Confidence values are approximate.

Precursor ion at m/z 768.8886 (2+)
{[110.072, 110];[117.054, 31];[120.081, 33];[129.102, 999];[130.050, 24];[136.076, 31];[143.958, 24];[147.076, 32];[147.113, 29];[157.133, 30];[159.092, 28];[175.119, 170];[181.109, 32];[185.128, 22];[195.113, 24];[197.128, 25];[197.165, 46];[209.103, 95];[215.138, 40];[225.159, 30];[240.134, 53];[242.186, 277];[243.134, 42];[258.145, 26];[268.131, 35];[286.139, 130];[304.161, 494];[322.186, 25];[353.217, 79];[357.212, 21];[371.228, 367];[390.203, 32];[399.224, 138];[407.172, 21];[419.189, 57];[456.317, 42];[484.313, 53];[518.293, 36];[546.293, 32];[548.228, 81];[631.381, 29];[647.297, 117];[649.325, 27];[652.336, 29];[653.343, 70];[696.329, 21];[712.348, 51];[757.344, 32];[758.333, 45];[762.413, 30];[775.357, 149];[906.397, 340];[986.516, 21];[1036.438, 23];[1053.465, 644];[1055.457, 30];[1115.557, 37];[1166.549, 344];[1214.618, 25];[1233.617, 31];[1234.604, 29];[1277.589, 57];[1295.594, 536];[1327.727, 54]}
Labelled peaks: 1053.465 (y8) | 1295.594 (y10) | 304.161 (y2) | 371.228 (b3) | 1166.549 (y9) | 906.397 (y7) | 242.186 (b2) | 175.119 (y1) | 775.357 (y6) | 647.297 (y5) | 548.228 (y4) | 353.217 (b3-18) | 419.189 (y3) | 1277.589 (y10-18) | 240.134 (internal-KE-18) | 484.313 (b4) | 712.348 (y11^2) | 758.333 (y6-17) | 243.134 (internal-EI) | 456.317 (a4) | 215.138 (internal-EI-28) | 518.293 (internal-KEIF) | 120.081 (immonium F) | 390.203 (internal-EIF) | 757.344 (y6-18) | 1233.617 (b10) | 225.159 (b2-17) | 631.381 (b5) | 258.145 (internal-KE) | 1036.438 (y8-17) | 407.172 (internal-FMQ)
Ranked matches:
  LKEIFMQVEDER, high, 99%
Mods: none
Calculated mass: 1535.7654 Da
Mass error: -1.8 ppm
Matched intensity: 65%
Cleavages seen: 11 of 11
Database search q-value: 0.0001
Measured neutral mass: 1535.763 Da

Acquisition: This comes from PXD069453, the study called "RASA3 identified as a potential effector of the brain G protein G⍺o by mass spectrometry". Biological source: Mus musculus. Conditions of this sample: material: whole brain lysate immunoprecipitate; treatment: control IgG IP; extract: gel plug in-gel tryptic digest. The sample was digested using trypsin. Fragment spectra were generated by HCD and measured on Q Exactive Plus.